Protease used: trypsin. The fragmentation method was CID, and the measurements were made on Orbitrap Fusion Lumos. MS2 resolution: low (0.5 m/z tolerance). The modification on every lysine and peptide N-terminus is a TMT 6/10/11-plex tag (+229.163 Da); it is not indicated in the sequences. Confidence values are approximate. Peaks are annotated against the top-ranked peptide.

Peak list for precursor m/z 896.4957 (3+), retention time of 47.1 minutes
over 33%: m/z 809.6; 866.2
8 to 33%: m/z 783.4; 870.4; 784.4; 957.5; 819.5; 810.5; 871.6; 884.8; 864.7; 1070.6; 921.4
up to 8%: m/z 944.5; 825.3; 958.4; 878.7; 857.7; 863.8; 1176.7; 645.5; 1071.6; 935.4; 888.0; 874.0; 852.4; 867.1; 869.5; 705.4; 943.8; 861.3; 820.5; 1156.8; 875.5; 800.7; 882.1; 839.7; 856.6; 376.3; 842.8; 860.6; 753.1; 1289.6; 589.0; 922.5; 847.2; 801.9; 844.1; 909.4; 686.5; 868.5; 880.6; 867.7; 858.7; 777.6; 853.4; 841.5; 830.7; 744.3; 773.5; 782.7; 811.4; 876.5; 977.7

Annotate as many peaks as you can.
376.3 y1
686.5 y3
783.4 y4
870.4 y5
957.5 y6
1070.6 y7
705.4 b4
819.5 b5
1176.7 b8
1289.6 b9
809.6 b12++
866.2 b13++
909.4 b14++
852.4 y5-H2O
784.4 y4 13C
820.5 b5 13C
871.6 y5 13C
958.4 y6 13C
1071.6 y7 13C

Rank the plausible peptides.
TM(ox)NLNPM(ox)ILTNILSSPYFK (0.99)

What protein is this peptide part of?
Pre-mRNA-splicing factor 38B (PRPF38B, Q5VTL8), residues 55 to 73.

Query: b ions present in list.
b4, b5, b8, b9, b12, b13 and b14.

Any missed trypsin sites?
No missed cleavages.

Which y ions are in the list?
y1, y3, y4, y5, y6 and y7.